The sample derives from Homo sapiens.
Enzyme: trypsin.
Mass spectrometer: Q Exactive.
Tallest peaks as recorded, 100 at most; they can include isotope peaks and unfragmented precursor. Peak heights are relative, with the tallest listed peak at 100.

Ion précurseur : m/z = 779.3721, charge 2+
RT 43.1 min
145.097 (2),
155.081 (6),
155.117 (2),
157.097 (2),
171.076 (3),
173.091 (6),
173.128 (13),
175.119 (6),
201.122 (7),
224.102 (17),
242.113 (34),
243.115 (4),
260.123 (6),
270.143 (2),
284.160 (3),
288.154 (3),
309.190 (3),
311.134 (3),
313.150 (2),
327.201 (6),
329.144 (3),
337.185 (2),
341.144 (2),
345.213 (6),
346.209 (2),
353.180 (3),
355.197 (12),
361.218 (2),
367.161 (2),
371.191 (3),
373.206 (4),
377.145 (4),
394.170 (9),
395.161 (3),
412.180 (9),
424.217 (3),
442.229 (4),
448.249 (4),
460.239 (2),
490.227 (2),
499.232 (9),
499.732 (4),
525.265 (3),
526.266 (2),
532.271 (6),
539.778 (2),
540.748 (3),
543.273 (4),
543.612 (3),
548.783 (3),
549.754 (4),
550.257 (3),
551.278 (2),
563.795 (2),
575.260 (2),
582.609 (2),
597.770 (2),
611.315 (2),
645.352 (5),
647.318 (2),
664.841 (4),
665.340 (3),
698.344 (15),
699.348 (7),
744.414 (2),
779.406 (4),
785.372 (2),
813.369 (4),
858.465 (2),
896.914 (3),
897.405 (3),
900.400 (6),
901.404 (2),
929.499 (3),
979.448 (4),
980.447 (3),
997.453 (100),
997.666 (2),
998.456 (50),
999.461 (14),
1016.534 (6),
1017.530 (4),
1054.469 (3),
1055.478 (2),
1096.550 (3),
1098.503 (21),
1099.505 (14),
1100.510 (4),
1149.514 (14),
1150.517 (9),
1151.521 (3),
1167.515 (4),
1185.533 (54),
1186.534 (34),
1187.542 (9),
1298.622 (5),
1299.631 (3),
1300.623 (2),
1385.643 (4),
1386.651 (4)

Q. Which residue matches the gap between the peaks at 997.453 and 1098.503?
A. Peak-to-peak difference 101.050; matches threonine (T), residue mass 101.048.

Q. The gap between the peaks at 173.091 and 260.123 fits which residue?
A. The observed gap, 87.032, agrees with the residue mass of serine (S), 87.032.

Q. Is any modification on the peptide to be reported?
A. No, nothing to report.

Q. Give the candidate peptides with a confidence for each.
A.
#1 ATSISTPSDSYSSVR [0.99]

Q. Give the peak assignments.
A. 175.119 = y1, 361.218 = y3, 448.249 = y4, 611.315 = y5, 698.344 = y6, 813.369 = y7, 900.400 = y8, 997.453 = y9, 499.232 = y9^2+, 1098.503 = y10, 549.754 = y10^2+, 1185.533 = y11, 1298.622 = y12, 1385.643 = y13, 173.091 = b2, 260.123 = b3, 373.206 = b4, 460.239 = b5, 979.448 = y9-H2O, 490.227 = y9-H2O^2+, 540.748 = y10-H2O^2+, 1167.515 = y11-H2O, 155.081 = b2-H2O, 242.113 = b3-H2O, 355.197 = b4-H2O, 442.229 = b5-H2O, 543.273 = b6-H2O, 145.097 = a2, 345.213 = a4, 173.128 = SI-CO internal, 201.122 = SI internal, 270.143 = SIS-H2O internal, 288.154 = SIS internal, 243.115 = b3-H2O 13C, 499.732 = y9^2+ 13C, 550.257 = y10^2+ 13C, 699.348 = y6 13C, 901.404 = y8 13C, 980.447 = y9-H2O 13C, 998.456 = y9 13C, 999.461 = y9 13C2, 1099.505 = y10 13C, 1100.510 = y10 13C2, 1186.534 = y11 13C, 1187.542 = y11 13C2, 1299.631 = y12 13C, 1300.623 = y12 13C2, 1386.651 = y13 13C

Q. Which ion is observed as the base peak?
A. The peak at m/z 997.453 is the ion y9, which here means the last 9 residues (PSDSYSSVR), charge 1+.

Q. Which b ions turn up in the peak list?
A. b2, b3, b4 and b5.

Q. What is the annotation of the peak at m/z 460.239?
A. m/z 460.239: b5, the first 5 residues (ATSIS), charge 1+.